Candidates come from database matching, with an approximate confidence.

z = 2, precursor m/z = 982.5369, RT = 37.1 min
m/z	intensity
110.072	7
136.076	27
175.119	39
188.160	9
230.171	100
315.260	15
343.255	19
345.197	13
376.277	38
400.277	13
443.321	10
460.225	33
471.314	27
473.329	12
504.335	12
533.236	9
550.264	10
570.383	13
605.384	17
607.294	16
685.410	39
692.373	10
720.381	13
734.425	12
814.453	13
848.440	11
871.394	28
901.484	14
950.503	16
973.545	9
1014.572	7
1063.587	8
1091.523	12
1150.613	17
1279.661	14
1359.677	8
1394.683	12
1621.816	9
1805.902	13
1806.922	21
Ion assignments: 376.277 = y1 +K(+229.16); 504.335 = y2 +Q; 605.384 = y3 +T; 734.425 = y4 +E; 950.503 = y6 +SE; 1063.587 = y7 +L; 1150.613 = y8 +S; 1279.661 = y9 +E; 1394.683 = y10 +D; 1621.816 = y13 +GAV; 343.255 = b1 +(+229.16)-L; 400.277 = b2 +G; 471.314 = b3 +A; 570.383 = b4 +V; 685.410 = b5 +D; 814.453 = b6 +E; 901.484 = b7 +S; 1014.572 = b8 +L; 1359.677 = b11 +SEE; 315.260 = a1; 443.321 = a3; 230.171 = intact tag
Interpretation: (+229.16)-LGAVDESLSEETQK(+229.16)
Probability correct: 99%
Modified residues: a TMT 6/10/11-plex tag on the N-terminus and a TMT 6/10/11-plex tag on K14 | Calculated monoisotopic mass: 1963.0515 Da | Precursor error: +3.9 ppm | Matched intensity: 60% | Source protein: ERO1-like protein alpha (ERO1A, Q96HE7) | Location: 137-150 | Taxon: Homo sapiens | Observed mass: 1963.059 Da | Stretches of unproven order: S9-E10

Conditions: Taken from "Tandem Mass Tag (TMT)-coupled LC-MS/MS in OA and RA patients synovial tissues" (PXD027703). The sample material stems from Homo sapiens. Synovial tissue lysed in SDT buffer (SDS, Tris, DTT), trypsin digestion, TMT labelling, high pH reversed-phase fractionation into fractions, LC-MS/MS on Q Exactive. Sample details: run type: fraction series; material: synovial tissue; mixed groups: rheumatoid arthritis pools and osteoarthritis pools; extract: high pH reversed-phase peptide fraction. Digestion was done with trypsin. Instrument: Q Exactive; fragmentation: HCD.